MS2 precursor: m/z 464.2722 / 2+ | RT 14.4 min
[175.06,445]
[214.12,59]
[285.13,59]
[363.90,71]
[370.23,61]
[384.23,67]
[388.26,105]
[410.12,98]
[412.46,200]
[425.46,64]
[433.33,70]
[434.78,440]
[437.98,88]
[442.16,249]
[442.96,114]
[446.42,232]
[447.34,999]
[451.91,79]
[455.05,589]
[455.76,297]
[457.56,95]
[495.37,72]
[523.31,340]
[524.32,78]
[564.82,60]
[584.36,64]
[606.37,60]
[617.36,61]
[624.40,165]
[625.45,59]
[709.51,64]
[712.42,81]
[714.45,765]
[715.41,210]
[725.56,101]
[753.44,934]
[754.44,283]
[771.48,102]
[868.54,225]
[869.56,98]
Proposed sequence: (+57.02)-RPVITER, likely, 75%
Annotation: y1 = 175.06 | b1 = 214.12 | y3-NH3 = 388.26 | b3 = 410.12 | p-H2O 2+ = 455.05 | a4 = 495.37 | b4 = 523.31 | b4 iso1 = 524.32 | b5-H2O = 606.37 | y5 = 617.36 | b5 = 624.40 | b5 iso1 = 625.45 | y6 = 714.45 | y6 iso1 = 715.41 | b6 = 753.44 | b6 iso1 = 754.44

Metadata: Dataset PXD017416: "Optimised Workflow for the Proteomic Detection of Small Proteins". The sample comes from Bacillus subtilis subsp. subtilis str. 168. Experimental condition: strain: 168 trp+; material: cells; extract: trypsin digest; method: LTQ Orbitrap Elite, CID. Digestion enzyme: trypsin. For these spectra the fragmentation method was CID. The fragment scans are low resolution (about ±0.5 m/z).